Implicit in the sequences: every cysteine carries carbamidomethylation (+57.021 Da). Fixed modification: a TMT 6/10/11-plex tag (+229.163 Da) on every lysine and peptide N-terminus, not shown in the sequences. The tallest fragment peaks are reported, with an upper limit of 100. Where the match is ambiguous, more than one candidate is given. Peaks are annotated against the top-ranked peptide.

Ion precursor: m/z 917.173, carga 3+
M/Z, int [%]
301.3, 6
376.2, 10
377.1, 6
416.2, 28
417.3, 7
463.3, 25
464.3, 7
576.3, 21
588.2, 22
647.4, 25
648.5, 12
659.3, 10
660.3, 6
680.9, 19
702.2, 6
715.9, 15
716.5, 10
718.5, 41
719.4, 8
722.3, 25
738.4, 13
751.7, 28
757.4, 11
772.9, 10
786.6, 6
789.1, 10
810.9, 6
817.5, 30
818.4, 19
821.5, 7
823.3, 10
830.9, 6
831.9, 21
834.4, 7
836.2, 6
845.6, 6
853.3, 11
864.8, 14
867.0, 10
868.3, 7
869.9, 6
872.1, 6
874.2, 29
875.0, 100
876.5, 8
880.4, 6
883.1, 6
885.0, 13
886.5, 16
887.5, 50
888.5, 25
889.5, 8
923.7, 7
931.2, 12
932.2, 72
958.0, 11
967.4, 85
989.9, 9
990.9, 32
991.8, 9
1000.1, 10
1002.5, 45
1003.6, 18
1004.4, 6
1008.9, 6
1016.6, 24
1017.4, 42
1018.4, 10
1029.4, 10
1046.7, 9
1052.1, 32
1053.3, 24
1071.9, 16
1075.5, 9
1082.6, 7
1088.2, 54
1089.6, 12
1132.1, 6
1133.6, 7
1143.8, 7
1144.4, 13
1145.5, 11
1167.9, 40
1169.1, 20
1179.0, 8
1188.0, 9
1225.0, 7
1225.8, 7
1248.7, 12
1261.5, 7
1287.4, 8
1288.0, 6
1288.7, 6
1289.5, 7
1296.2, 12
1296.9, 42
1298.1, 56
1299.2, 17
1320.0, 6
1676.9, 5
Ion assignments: b1 301.3, y1 376.2, b2 416.2, b2 isotope 417.3, y2 463.3, y2 isotope 464.3, y3 576.3, b4 588.2, y4 647.4, y4 isotope 648.5, b5 659.3, b10++ 715.9, y5 718.5, y5 isotope 719.4, b11++ 751.7, y6 817.5, y6 isotope 818.4, b12++ 831.9, b13++ 867.0, y13++ 875.0, b7 887.5, y7 888.5, y7 isotope 889.5, y14++ 932.2, b15-H2O++ 958.0, b15++ 967.4, y15++ 989.9, b8 1002.5, b8 isotope 1003.6, b16++ 1016.6, b17++ 1052.1, y18++ 1132.1, b19++ 1144.4, y19++ 1167.9, b20++ 1188.0, y20++ 1225.0, y10 1248.7
Peptide: ADATALDDKAACAEAVAALSK
Est. probability: 0.99
Alternatives: n/a
Calculated mass: 2748.4936 Da; Backbone bonds with an ion: 19 of 20; Source protein: GST N-terminal domain-containing protein (PECAL_5P06800, A0A8J2SYD1); Position in protein: 296-316; Protein's organism: Pelagomonas calceolata; Order taken from the database: K9-A10

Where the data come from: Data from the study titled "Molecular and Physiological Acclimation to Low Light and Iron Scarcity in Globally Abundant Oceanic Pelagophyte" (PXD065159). The sample originates from Pelagomonas calceolata. Cell pellets lysed, proteins reduced, alkylated, trypsin digested, C18 desalted, TMT10plex labelled with pooled reference channels, five sets fractionated by high-pH C18 and analysed on an LTQ Orbitrap Velos. Sample details: strain: CCMP1756; material: cells; medium: Aquil synthetic seawater; mixed conditions: iron replete, deplete and resupply at high and low light, day and night, plus pooled reference; fraction: 9. The digestion used trypsin. Fragmentation by CID; spectra measured on LTQ Orbitrap Velos. MS2 resolution: low (0.5 m/z tolerance).